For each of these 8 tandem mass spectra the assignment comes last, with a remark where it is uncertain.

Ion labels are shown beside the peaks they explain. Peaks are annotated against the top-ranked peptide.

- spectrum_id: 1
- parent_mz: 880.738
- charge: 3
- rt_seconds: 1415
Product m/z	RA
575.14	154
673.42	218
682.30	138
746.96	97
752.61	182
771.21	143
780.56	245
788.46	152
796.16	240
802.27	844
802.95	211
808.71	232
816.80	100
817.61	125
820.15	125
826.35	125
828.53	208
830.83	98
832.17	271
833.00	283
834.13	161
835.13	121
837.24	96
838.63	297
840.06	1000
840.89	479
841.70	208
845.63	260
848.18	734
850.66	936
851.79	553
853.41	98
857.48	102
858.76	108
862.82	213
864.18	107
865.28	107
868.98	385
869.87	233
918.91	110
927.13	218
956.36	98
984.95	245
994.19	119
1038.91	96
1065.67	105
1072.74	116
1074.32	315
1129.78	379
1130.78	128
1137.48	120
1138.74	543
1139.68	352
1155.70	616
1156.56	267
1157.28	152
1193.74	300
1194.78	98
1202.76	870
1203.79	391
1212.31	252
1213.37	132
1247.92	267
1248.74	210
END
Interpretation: none found

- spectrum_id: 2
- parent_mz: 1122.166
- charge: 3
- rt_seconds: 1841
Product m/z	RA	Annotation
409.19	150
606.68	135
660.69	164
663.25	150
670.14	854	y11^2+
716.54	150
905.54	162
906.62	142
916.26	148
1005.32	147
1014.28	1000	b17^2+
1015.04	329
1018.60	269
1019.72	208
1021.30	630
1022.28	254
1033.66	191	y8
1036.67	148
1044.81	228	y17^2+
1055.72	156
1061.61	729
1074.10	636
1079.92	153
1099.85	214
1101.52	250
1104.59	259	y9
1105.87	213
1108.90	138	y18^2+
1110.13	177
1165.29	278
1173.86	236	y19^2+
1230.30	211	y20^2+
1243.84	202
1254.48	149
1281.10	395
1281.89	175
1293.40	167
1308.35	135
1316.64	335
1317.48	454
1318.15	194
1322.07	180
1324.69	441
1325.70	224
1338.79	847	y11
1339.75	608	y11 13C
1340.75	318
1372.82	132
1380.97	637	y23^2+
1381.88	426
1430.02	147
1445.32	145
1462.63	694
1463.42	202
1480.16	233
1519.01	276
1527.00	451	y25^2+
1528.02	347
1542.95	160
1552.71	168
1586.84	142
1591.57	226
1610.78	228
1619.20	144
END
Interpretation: LAKEYEATLEEC(cam)C(cam)AKDDPHAC(cam)YSTVFD(me)K
Confidence in the match: unlikely, 30%
Competing matches: something else (likely, 70%)

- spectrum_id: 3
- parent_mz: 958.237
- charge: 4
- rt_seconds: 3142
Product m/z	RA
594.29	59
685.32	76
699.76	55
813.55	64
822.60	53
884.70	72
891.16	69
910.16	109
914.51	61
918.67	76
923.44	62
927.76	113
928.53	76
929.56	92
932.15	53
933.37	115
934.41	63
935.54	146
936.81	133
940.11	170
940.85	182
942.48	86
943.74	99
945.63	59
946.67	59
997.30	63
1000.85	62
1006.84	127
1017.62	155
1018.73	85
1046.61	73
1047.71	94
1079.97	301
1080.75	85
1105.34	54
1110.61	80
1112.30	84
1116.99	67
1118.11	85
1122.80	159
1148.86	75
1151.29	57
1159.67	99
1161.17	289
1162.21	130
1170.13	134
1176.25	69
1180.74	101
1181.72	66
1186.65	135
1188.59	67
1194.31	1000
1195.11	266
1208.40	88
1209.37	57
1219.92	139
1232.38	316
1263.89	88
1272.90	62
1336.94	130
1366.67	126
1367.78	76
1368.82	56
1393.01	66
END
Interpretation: no reliable match

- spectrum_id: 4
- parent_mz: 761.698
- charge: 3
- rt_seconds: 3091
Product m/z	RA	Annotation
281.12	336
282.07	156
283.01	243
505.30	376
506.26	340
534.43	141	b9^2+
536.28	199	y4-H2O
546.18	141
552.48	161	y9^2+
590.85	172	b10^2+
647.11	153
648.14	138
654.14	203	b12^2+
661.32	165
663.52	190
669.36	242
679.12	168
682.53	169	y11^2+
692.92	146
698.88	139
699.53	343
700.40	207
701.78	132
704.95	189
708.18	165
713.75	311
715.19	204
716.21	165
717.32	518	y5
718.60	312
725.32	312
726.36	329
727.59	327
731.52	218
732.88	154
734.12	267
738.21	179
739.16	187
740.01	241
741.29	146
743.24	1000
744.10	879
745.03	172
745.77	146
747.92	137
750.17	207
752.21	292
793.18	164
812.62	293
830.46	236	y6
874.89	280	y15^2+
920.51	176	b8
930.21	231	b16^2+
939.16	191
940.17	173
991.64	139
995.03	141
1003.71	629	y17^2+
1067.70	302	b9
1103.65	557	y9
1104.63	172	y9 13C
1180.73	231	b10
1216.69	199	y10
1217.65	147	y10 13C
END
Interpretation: NYQEAKDAFLGS(-h2o)FLYEYSR
Confidence in the match: likely, 75%
Competing matches: NYQEAKDAFLGSFLYE(-h2o)YSR (unlikely, 5%); something else (unlikely, 20%)
Localization is not certain.

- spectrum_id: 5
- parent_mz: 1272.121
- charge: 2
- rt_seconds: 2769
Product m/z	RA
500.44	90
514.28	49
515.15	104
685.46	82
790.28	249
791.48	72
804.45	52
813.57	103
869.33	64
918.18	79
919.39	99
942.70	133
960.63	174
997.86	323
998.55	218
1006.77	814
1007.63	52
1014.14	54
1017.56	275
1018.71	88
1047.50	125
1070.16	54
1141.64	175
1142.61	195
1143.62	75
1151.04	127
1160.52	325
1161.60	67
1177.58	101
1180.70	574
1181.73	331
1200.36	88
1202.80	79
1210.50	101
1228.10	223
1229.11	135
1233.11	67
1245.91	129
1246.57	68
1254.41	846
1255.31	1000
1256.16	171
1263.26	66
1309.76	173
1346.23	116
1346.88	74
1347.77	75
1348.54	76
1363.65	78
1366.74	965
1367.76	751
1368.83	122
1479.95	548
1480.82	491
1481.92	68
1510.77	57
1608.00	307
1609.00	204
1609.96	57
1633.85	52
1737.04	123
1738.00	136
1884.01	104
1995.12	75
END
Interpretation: unknown

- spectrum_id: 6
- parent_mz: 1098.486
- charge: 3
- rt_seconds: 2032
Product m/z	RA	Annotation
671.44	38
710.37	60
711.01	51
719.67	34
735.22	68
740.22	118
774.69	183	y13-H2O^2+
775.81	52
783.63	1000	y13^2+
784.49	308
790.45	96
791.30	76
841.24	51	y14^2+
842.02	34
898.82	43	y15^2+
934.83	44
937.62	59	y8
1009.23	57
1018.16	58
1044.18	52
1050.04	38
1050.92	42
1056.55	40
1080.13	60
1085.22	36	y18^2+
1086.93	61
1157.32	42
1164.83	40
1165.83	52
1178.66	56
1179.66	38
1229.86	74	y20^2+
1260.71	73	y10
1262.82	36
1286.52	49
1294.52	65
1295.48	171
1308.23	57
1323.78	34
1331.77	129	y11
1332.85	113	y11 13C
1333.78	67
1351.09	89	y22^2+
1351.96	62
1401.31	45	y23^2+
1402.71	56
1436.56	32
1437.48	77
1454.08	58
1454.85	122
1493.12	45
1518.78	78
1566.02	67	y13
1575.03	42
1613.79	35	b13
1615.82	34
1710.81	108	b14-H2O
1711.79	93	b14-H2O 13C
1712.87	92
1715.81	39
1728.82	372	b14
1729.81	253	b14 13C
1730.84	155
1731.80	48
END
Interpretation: EYEATLEEC(cam)C(pam)AKDDPHAC(cam)YSTVFDKLK
Confidence in the match: likely, 70%
Competing matches: something else (unlikely, 30%)

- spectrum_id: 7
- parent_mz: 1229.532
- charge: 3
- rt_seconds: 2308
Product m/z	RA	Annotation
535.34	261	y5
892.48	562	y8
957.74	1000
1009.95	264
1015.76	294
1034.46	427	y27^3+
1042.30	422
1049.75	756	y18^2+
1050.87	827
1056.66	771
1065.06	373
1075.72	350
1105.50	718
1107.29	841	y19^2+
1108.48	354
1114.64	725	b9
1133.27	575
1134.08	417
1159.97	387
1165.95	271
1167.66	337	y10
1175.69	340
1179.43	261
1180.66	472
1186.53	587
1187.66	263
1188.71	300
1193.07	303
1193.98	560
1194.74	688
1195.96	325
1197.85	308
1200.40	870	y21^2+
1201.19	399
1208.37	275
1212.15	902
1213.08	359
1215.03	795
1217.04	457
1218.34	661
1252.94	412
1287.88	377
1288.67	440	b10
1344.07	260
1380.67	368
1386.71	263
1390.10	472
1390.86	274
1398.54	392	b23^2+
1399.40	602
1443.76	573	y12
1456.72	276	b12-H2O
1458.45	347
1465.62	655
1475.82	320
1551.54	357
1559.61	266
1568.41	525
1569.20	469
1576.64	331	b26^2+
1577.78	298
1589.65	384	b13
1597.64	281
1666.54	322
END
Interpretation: EC(cam)C(cam)HGDLLEC(pam)ADDRADLAKYIC(cam)DNQDTISSK
Confidence in the match: unlikely, 35%
Competing matches: something else (likely, 65%)

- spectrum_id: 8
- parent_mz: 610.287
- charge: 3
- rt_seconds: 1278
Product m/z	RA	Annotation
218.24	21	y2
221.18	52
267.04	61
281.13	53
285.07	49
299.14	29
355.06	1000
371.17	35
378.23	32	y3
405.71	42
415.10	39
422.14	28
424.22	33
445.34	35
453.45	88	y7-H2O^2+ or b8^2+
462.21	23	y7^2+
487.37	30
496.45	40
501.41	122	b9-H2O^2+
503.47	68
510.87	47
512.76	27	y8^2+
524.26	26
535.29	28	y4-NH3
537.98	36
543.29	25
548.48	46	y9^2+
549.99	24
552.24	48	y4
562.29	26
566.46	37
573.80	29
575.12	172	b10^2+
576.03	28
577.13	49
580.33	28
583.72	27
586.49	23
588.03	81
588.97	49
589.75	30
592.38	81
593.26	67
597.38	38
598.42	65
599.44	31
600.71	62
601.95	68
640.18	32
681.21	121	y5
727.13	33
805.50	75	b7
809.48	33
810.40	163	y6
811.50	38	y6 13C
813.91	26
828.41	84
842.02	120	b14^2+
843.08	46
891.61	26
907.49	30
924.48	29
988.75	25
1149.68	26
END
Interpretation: LAKEYEATLEEC(pam)C(cam)AK
Confidence in the match: probable, 90%
Competing matches: none found
PTMs: propionamide on C12 and carbamidomethylation on C13 | Calculated monoisotopic mass: 1827.8383 Da | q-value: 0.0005 | Order taken from the database: L1-E6

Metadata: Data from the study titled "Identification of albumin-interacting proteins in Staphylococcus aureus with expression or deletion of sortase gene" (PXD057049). The origin of the sample is Staphylococcus aureus. The study examines how Staphylococcus aureus forms biofilms in vivo, where albumin is a major matrix component. Proteins from wild-type and sortase A (srtA) deletion mutant cell extracts were pulled down with albumin-conjugated beads, in triplicate, to find cell wall proteins that bind albumin. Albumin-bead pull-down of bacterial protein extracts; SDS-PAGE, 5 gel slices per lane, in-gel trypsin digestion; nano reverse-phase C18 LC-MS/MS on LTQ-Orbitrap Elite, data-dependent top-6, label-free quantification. Sample conditions: genotype: srtA deletion; treatment: albumin bait; extract: albumin pull-down. The protein sample was treated with trypsin for digestion. Fragmentation was carried out by CID, with LTQ Orbitrap Elite as the instrument. Fragments were measured at unit resolution, so match them within 0.5 m/z.